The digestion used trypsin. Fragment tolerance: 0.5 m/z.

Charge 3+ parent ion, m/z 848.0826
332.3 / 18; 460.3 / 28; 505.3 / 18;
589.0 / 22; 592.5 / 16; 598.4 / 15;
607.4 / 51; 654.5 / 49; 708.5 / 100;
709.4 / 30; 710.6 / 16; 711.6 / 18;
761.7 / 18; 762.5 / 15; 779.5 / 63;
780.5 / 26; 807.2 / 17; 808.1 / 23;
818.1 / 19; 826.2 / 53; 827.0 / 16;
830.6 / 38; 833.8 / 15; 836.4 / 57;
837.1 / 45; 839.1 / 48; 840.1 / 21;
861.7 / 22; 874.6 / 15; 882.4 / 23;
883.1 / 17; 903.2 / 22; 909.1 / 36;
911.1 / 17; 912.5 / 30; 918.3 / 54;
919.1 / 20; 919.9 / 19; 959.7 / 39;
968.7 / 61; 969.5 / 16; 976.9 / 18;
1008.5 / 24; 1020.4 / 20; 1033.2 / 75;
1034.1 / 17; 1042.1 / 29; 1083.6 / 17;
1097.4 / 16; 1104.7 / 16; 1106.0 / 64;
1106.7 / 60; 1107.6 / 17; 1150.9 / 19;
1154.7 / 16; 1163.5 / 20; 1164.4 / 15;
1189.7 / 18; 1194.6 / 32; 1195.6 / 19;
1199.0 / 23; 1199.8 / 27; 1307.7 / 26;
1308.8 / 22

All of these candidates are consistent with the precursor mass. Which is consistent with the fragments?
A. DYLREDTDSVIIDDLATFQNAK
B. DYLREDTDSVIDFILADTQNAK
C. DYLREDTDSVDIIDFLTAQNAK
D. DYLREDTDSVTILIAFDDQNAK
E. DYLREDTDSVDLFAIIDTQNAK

A
Ion types: b and y; matched: 18 for A, 11 for B, 10 for C, 11 for D and 9 for E.

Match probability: 99%
Labelled peaks:
708.5  y6
1033.2  b18-18^2+
1106.0  b19^2+
779.5  y7
968.7  b17^2+
918.3  b16^2+
826.2  b14^2+
607.4  y5
654.5  b11^2+
959.7  b17-18^2+
909.1  b16-18^2+
1194.6  b10
709.4  y6 iso1
1042.1  b18^2+
460.3  y4
1307.7  b11
780.5  y7 iso1
1008.5  b8
1199.0  b21^2+
1308.8  b11 iso1
1163.5  b20^2+
1195.6  b10 iso1
332.3  y3
1189.7  b21-18^2+
874.6  y8-18